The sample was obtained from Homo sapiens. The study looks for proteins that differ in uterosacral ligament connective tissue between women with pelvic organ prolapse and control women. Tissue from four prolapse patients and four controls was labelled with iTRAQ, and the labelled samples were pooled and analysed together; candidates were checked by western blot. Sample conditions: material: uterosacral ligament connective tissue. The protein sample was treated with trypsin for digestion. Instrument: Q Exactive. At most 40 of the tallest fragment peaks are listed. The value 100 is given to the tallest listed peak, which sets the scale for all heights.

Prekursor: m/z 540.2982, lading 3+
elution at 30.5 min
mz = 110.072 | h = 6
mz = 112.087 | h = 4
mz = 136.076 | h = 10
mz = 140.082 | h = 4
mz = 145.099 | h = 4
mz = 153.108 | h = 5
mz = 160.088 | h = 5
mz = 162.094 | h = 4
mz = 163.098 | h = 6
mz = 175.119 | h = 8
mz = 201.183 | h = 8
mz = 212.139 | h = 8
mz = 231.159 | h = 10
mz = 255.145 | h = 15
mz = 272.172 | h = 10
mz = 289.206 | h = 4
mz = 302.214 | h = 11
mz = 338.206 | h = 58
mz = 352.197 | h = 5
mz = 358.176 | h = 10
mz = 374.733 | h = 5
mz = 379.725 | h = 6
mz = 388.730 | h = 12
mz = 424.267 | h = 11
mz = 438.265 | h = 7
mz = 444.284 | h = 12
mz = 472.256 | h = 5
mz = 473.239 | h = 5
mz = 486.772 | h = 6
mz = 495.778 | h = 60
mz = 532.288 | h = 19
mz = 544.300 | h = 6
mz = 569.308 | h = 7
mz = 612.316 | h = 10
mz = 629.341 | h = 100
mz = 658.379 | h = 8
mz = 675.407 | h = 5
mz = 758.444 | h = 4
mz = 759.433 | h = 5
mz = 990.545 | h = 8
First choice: (itraq8)-RVDTVDPPYPR
Confidence: very high
Chemical formula: C65[13C]7H115N20[15N]O21
Calculated monoisotopic mass: 1617.8782 Da
Error: -3.3 ppm
Intensity explained: 77%
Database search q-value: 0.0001
Source protein: Vitronectin (VTN, P04004)
Location: 453-463
Observed mass: 1617.873 Da
Stretches of unproven order: V2-D3, P8-Y9
Annotated peaks: 175.119 y(1); 272.172 y(2); 532.288 y(4); 629.341 y(5); 231.159 b(1)^2; 675.407 b(3); 338.206 b(3)^2; 388.730 b(4)^2; 438.265 b(5)^2; 990.545 b(6); 495.778 b(6)^2; 544.300 b(7)^2; 255.145 y(2)-NH3; 612.316 y(5)-NH3; 658.379 b(3)-NH3; 758.444 b(4)-H2O; 759.433 b(4)-NH3; 379.725 b(4)-H2O^2; 486.772 b(6)-H2O^2; 358.176 PPY internal; 112.087 imm R-NH3; 136.076 imm Y